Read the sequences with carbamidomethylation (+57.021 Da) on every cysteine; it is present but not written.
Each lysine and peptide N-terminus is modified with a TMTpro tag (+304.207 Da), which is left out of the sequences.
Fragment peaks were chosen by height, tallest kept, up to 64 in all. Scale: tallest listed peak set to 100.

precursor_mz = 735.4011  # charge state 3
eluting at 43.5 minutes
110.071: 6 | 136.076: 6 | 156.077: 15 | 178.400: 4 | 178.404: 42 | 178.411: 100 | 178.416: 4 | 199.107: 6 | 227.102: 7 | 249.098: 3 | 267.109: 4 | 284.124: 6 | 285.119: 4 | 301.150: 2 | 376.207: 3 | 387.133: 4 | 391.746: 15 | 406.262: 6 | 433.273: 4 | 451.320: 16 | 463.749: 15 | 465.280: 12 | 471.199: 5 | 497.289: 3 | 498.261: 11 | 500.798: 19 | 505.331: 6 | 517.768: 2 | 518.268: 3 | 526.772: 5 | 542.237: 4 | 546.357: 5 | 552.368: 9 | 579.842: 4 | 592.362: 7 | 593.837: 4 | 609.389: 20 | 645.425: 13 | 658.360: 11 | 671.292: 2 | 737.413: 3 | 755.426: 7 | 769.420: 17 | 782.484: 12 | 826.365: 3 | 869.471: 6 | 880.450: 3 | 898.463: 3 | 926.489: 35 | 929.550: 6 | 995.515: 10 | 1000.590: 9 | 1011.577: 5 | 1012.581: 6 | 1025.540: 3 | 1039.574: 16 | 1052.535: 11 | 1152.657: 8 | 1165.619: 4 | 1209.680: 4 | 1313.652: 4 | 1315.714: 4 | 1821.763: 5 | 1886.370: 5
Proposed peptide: TVSYNGILGPECGTK - 99%
Mods: only the fixed ones; Precursor mass error: +0.5 ppm; Backbone bonds with an ion: 14 of 14; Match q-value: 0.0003; From protein: Protein-glutamine gamma-glutamyltransferase 2 (TGM2, P21980); Residues: 513-527; Order not shown by the fragments: none
Fragment annotation:
926.49	b6
609.39	y3
769.42	y4
1039.57	b7
451.32	y1
498.26	y6²⁺
1052.54	y7
995.52	y6
552.37	y2
1152.66	b8
592.36	b3
755.43	b4
406.26	b1
505.33	b2
284.12	internal GPE
869.47	b5
1012.58	a7+i
136.08	Y immonium
526.77	y7²⁺
1011.58	a7
387.13	internal PEC
1209.68	b9
1165.62	y8
880.45	y5-H2O
898.46	y5
737.41	b4-H2O
376.21	y4-H2O²⁺
518.27	y7-H2O²⁺+i
517.77	y7-H2O²⁺

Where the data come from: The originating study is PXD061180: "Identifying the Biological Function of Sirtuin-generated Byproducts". Organism: Homo sapiens. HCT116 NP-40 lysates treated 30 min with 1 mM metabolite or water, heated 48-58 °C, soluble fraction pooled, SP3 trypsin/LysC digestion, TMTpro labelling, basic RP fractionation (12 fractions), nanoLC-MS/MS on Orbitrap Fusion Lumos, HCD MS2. Sample conditions: strain: HCT116; material: cell lysate; extract: soluble fraction after 48-58 °C heat gradient; multiplexed treatments: water control, O-acetyl-ADP-ribose, ADP-ribose, nicotinamide, NAD, AMP (1 mM each). Proteolytic enzyme: trypsin. How were the spectra acquired? On Orbitrap Fusion Lumos, using HCD.